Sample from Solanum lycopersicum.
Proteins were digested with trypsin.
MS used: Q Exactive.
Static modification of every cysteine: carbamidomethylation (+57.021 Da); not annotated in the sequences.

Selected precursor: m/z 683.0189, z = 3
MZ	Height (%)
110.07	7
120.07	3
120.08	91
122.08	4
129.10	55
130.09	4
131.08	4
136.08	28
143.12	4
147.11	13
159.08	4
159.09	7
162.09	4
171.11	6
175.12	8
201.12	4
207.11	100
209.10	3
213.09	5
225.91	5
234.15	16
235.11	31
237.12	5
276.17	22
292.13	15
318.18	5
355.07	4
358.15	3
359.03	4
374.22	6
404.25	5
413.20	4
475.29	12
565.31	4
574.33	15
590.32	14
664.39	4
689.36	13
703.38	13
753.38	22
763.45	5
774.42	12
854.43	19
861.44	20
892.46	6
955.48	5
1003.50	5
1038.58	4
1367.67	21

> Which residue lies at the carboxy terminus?
K, that is, lysine.

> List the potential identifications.
SFGLFKPDLSTTYDAGLSK
ID confidence: secure

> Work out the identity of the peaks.
120.08: immonium F | 129.10: y1-18 | 130.09: y1-17 | 136.08: immonium Y | 143.12: int GL-28 | 147.11: y1 | 171.11: int GL | 201.12: int LS | 207.11: a2 | 213.09: int PD | 234.15: y2 | 235.11: b2 | 276.17: int FK | 292.13: b3 | 318.18: int FGL | 404.25: y4 | 413.20: int PDLS | 475.29: y5 | 590.32: y6 | 753.38: y7 | 854.43: y8 | 892.46: b8 | 955.48: y9 | 1367.67: y13

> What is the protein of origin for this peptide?
glucan endo-1,3-beta-D-glucosidase (A0A3Q7EUR9), residues 332 to 350.

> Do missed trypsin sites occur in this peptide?
No, none.

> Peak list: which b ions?
b2, b3 and b8.